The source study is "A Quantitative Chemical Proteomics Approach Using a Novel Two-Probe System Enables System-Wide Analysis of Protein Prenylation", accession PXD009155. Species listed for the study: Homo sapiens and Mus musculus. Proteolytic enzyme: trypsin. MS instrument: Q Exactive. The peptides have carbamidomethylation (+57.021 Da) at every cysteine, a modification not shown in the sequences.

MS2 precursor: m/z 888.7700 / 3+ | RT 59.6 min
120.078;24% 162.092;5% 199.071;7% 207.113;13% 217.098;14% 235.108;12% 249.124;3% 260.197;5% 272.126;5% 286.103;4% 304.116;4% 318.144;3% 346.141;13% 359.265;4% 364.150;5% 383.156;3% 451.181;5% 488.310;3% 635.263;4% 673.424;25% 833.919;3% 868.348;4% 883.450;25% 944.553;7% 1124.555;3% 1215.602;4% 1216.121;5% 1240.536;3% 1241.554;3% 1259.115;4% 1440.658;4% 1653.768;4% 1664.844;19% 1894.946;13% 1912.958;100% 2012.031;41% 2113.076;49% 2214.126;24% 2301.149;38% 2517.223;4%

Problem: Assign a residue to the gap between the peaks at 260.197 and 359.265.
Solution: The distance between the peaks is 99.068, which fits the residue mass of valine (V), 99.068.

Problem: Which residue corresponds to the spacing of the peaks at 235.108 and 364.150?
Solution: The gap equals 129.042 and corresponds to glutamate (E), which has a residue mass of 129.043.

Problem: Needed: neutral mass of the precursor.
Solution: A neutral mass of 2663.288 Da follows from (m/z − 1.00728) × 3.

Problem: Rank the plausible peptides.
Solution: FSESTTVFTGQCFIDRN(deam)GKEVLK 98%

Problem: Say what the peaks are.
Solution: 207.113 [a2], 217.098 [b2-18], 235.108 [b2], 249.124 [internal FT], 260.197 [y2], 286.103 [internal SES-18], 304.116 [internal SES], 346.141 [b3-18], 359.265 [y3], 364.150 [b3], 451.181 [b4], 488.310 [y4], 635.263 [b6-18], 673.424 [y6], 883.450 [y15^2], 944.553 [y8], 1215.602 [y21^2], 1259.115 [y22^2], 1664.844 [y14], 1894.946 [y16-18], 1912.958 [y16], 2012.031 [y17], 2113.076 [y18], 2214.126 [y19], 2301.149 [y20], 2517.223 [y22]

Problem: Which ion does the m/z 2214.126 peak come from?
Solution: m/z 2214.126 is identified as y19, representing the last 19 residues (TTVFTGQCFIDRNGKEVLK), charge 1+.